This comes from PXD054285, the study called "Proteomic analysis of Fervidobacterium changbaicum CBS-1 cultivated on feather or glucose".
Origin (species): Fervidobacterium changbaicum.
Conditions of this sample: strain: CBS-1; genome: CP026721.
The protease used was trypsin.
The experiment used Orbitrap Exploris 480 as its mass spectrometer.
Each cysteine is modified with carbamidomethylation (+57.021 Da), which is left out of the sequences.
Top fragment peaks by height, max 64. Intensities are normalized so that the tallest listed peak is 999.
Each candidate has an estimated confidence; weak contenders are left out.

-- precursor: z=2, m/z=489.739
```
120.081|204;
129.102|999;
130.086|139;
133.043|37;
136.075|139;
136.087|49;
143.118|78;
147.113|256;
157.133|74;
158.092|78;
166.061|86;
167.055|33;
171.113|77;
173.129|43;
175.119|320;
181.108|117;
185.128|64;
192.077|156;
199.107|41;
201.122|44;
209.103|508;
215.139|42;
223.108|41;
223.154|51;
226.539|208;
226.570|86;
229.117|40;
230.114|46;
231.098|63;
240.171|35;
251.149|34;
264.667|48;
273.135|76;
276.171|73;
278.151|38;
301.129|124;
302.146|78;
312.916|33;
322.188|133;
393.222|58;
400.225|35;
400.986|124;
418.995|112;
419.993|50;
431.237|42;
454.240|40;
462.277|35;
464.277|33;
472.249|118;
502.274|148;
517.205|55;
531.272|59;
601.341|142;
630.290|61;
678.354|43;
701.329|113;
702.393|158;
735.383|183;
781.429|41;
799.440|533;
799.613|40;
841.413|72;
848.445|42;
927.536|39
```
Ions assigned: 129.102 is y1-H2O | 130.086 is y1-NH3 | 136.075 is immonium Y | 147.113 is y1 | 273.135 is a2 | 278.151 is y2 | 301.129 is b2 | 462.277 is y4 | 517.205 is b4 | 630.290 is b5 | 678.354 is y6 | 701.329 is b6 | 841.413 is y7
Proposed sequence: HYTDLAMK (99%)
Chemical formula: C43H67N11O13S
Monoisotopic mass: 977.4641 Da
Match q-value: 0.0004
Protein match: Probable glycine dehydrogenase (decarboxylating) subunit 2 (gcvPB, A0ABX5QRC0)
Location: 51-58
Taxon: Fervidobacterium changbaicum
Stretches of unproven order: T3-D4